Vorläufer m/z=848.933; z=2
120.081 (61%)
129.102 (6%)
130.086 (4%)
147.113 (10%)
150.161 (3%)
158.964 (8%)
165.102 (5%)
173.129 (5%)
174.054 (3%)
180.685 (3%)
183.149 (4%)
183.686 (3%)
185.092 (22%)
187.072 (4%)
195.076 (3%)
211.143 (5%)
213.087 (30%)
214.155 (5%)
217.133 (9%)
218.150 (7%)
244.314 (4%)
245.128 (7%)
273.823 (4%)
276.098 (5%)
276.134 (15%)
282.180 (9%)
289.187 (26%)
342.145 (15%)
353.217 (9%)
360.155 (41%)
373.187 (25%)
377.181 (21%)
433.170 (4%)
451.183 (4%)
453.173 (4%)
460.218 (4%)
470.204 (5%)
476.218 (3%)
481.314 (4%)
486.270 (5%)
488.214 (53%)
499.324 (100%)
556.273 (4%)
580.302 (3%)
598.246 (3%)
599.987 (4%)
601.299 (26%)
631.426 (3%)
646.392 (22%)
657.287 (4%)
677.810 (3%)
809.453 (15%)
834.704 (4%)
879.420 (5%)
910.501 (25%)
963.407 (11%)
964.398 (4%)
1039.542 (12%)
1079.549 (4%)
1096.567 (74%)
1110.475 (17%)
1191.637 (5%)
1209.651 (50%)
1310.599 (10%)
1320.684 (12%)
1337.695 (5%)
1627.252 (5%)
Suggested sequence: DPFQLGETYFPIAAK, confident, 99%
Calculated mass: 1695.8508 Da | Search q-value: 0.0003 | Protein match: Heme-copper oxidase subunit I (coxA1, A0A060HUC8) | Organism: Nitrososphaera viennensis | Order not shown by the fragments: D1-P2, P11-I12
Peak labels: Imm-F (120.081), y1-H2O (129.102), y1-NH3 (130.086), y1 (147.113), int(PI-CO) (183.149), a2 (185.092), int(GE) (187.072), b2-H2O (195.076), int(PI) (211.143), b2 (213.087), int(PF-CO) (217.133), y2 (218.150), int(PF) (245.128), int(FQ) (276.134), int(PIA) (282.180), y3 (289.187), b3-H2O (342.145), int(PIAA) (353.217), b3 (360.155), int(PFQ) (373.187), int(GETY) (451.183), a4 (460.218), b4-H2O (470.204), int(PFQL) (486.270), b4 (488.214), y5 (499.324), b5 (601.299), y6 (646.392), y7 (809.453), y8 (910.501), y9 (1039.542), y10-NH3 (1079.549), y10 (1096.567), y11-H2O (1191.637), y11 (1209.651), y12-NH3 (1320.684)

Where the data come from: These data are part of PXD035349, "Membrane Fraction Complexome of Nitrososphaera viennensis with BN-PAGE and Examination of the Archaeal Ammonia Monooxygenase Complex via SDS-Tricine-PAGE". Sample from Nitrososphaera viennensis EN76. The sample: strain: EN76; material: membrane fraction; medium: freshwater medium with ammonium chloride and pyruvate; setting: continuous bioreactor culture; extract: n-dodecyl-beta-D-maltoside solubilised membrane proteins, gel bands. The proteins were cleaved with trypsin. The measurements were made on Q Exactive HF. Fragment m/z values are singly charged equivalents where a charge could be assigned, and as recorded otherwise.